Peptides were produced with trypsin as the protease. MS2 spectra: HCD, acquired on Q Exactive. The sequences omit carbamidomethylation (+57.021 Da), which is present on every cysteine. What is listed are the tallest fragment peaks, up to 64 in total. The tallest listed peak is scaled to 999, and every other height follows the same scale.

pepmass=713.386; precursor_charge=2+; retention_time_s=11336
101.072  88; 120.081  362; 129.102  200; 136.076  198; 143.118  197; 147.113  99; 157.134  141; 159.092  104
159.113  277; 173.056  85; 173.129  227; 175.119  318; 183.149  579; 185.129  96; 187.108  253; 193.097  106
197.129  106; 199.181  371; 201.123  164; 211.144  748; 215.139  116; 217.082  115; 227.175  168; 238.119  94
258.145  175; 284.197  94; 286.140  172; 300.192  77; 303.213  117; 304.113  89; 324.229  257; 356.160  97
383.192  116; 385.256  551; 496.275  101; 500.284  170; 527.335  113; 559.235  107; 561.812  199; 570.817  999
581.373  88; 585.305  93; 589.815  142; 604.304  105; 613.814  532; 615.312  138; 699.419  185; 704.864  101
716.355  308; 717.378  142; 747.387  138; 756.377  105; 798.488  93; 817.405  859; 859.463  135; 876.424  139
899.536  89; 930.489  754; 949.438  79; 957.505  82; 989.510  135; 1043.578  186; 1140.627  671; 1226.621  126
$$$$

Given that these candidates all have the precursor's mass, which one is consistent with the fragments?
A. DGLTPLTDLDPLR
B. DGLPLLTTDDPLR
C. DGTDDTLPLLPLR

Option B.

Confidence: 0.99
Peaks accounted for: 173.06 is b(2), 175.12 is y(1), 183.15 is int(LP-CO), 197.13 is int(LT-H2O), 199.18 is int(LL-CO), 211.14 is int(LP), 215.14 is int(LT), 217.08 is int(TD), 227.18 is int(LL), 258.15 is a(3), 286.14 is b(3), 324.23 is int(LPL), 383.19 is b(4), 385.26 is y(3), 496.28 is b(5), 500.28 is y(4), 561.81 is y(10)-H2O^2, 570.82 is y(10)^2, 615.31 is y(5), 704.86 is prec-NH3^2, 716.36 is y(6), 817.41 is y(7), 930.49 is y(8), 1043.58 is y(9), 1140.63 is y(10)